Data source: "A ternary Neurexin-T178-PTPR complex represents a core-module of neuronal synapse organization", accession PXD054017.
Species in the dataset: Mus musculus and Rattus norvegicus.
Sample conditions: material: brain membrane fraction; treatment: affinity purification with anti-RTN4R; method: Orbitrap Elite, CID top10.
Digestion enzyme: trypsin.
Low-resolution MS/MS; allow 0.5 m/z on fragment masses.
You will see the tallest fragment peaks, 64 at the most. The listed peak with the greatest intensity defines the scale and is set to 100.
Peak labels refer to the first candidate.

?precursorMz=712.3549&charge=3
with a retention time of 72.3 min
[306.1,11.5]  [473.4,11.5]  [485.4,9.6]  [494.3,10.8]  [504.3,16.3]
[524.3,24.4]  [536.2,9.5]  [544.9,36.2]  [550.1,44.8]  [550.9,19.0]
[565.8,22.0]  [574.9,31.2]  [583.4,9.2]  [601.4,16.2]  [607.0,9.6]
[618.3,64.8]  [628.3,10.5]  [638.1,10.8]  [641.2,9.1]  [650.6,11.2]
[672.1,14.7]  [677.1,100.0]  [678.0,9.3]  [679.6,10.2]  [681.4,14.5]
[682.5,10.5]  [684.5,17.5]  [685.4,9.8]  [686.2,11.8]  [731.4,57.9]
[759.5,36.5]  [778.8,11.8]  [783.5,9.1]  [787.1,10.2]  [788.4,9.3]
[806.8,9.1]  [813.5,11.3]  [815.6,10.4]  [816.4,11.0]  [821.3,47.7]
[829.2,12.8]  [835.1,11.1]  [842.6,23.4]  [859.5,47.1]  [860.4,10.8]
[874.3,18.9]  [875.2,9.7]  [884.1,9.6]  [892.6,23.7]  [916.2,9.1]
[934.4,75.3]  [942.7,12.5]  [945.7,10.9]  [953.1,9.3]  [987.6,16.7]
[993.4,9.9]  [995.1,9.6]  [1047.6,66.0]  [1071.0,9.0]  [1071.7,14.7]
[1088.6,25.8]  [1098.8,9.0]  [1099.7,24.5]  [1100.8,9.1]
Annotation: [(504.3, "y4"), (618.3, "y5"), (731.4, "y6"), (859.5, "y7"), (987.6, "y8"), (494.3, "y8++"), (1088.6, "y9"), (544.9, "y9++"), (815.6, "y13++"), (821.3, "b6"), (934.4, "b7"), (1047.6, "b8"), (524.3, "b8++"), (574.9, "b9++"), (759.5, "b12++"), (816.4, "b13++"), (995.1, "b16++"), (860.4, "y7 13C")]
Proposed peptide: YLNDE(cam)ELITQQLNDLEK [0.20] / YLNDEE(cam)LITQQLNDLEK [0.20] / YLND(cam)EELITQQLNDLEK [0.15] / (cam)-YLNDEELITQQLNDLEK [0.15]
The fragments leave the site open.